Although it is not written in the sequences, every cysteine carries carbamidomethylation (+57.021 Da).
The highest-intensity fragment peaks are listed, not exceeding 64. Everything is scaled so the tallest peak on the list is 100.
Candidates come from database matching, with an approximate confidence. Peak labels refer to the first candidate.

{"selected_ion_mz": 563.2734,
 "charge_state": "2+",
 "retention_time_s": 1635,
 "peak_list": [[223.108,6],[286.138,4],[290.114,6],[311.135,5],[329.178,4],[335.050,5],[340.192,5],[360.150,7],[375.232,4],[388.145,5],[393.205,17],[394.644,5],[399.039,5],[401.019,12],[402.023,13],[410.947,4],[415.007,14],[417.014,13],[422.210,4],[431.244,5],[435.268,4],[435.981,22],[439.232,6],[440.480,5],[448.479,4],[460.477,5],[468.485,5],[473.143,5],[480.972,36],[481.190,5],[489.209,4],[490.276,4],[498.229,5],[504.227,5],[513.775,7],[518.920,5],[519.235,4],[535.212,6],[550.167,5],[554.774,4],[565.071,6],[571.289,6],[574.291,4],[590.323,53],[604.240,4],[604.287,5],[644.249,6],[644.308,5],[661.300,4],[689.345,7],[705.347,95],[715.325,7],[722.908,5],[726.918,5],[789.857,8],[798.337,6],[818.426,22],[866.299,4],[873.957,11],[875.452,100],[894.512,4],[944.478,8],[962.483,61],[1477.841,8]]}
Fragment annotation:
875.45 y8
705.35 y6
962.48 y9
590.32 y5
818.43 y7
944.48 y9-H2O
290.11 b3-H2O
223.11 a2
375.23 y3
286.14 GLD internal
329.18 SQL internal
Ranked matches:
- YSGLDSQLSR (secure, 99%)
Mods: none
Calculated mass: 1124.5462 Da
Explained intensity: 49%
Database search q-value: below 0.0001
Protein: Synaptobrevin homolog YKT6 (YKT6, Q3T000)
Residues: 120-129
Species: Bos taurus
Observed mass: 1124.532 Da

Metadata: organism=Bos taurus. The sample: strain: Holstein (donor dams); material: pooled embryos; setting: developed in vivo; time: blastocyst. Enzyme: trypsin. The data come from timsTOF Pro.